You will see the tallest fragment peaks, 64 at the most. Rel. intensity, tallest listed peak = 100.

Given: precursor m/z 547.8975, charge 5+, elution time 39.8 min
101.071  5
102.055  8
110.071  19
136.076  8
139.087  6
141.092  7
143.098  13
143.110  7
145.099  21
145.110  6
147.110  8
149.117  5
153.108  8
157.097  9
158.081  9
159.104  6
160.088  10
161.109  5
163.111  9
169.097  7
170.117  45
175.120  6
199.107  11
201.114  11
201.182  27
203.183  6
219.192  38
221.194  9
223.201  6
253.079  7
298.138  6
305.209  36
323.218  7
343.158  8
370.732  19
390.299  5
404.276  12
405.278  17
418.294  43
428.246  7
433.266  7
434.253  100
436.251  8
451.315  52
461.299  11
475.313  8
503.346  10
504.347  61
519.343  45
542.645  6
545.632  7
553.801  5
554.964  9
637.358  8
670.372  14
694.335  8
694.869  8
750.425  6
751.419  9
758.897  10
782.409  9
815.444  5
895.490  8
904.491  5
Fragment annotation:
451.315	y1
553.801	y7 2+
436.251	b1
694.335	b3
637.358	b5 2+
694.869	b6 2+
758.897	b7 2+
815.444	b8 2+
101.071	immonium Q
102.055	immonium E
305.209	cleaved tag
Leading candidate: [iTRAQ8plex]-MEEFK[iTRAQ8plex]DQLPAEETQK[iTRAQ8plex] (confidence 0.90)
Molecular formula: C99[13C]21H195N28[15N]3O38S
Precursor mass error: -3.8 ppm
Intensity explained: 17%
Bonds covered: 7 of 14
Measured neutral mass: 2734.451 Da

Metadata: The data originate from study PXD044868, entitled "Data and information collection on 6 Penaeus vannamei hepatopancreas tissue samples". The biological material was derived from Penaeus vannamei. Conditions of this sample: material: hepatopancreas; treatment: white spot syndrome virus infection; time: 12 h post infection. Digestion protease: trypsin. Recorded on Q Exactive HF.